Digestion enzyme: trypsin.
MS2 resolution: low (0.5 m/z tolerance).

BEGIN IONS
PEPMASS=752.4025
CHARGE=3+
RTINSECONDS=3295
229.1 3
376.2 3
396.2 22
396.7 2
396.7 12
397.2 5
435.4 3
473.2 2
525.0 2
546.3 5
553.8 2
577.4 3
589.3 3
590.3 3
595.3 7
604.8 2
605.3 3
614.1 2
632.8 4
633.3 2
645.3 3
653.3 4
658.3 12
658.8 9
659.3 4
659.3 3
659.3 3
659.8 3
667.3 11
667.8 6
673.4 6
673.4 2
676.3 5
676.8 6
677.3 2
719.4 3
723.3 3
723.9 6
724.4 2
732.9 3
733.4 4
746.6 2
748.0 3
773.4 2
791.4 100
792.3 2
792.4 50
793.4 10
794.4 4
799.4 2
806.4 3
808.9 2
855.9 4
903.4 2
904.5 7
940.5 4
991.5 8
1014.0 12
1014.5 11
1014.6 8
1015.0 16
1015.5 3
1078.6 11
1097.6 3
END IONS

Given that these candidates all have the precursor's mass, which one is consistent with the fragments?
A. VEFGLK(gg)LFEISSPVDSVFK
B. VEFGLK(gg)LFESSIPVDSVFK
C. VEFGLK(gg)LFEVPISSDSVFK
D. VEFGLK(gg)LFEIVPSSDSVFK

It is B, VEFGLK(gg)LFESSIPVDSVFK. Matches among the b and y ions: 14 for A, 18 for B, 11 for C and 11 for D.

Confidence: secure, 99%
Peak assignments:
mz,ion
791.4,y7
396.2,y7++
1014.0,y17++
667.3,b11-H2O++
1078.6,y10 or y18++
991.5,y9
904.5,y8
595.3,y5
546.3,b5
632.8,b10++
940.5,y16++
732.9,b12++
589.3,b9++
229.1,b2
376.2,b3
773.4,y7-H2O
792.3,y7 isotope